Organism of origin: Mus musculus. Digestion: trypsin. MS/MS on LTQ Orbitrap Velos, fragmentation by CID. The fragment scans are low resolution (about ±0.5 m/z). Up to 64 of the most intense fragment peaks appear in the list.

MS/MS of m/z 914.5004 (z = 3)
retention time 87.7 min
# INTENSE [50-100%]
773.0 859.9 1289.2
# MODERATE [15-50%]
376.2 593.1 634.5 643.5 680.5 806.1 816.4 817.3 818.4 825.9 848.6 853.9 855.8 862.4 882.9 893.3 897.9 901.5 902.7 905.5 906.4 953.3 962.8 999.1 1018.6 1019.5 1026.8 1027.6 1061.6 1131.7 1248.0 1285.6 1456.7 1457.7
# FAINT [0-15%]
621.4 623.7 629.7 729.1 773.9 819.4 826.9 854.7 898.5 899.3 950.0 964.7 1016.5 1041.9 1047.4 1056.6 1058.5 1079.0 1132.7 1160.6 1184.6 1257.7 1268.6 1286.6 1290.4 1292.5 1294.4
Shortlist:
1. [+229.1629]-K[+229.1629]ENAPGETPC[+125.0477]LLSPALFQSR 90%
Modified residues: a TMT 6/10/11-plex tag on the N-terminus, a TMT 6/10/11-plex tag on K1 and N-ethylmaleimide on C10 | Chemical formula: C116[13C]8H199N29[15N]2O36S | Monoisotopic mass: 2740.4624 Da | Error: +6.2 ppm | Matched intensity: 39% | Bonds covered: 8 of 19 | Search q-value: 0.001 | Species: Mus musculus | Precursor neutral mass: 2740.479 Da
Annotated peaks: {"b7++": 593.1, "b8++": 643.5, "y11++": 680.5, "y12++": 729.1, "b10++": 806.1, "y7": 818.4, "y7 iso1": 819.4, "b11++": 862.4, "b4": 901.5, "y8": 905.5, "y8 iso1": 906.4, "b13++": 962.8, "y9": 1018.6, "y9 iso1": 1019.5, "a6": 1027.6, "y10": 1131.7, "y10 iso1": 1132.7, "b7": 1184.6, "a8": 1257.7, "b8-NH3": 1268.6, "b8": 1285.6, "b8 iso1": 1286.6, "y12": 1456.7}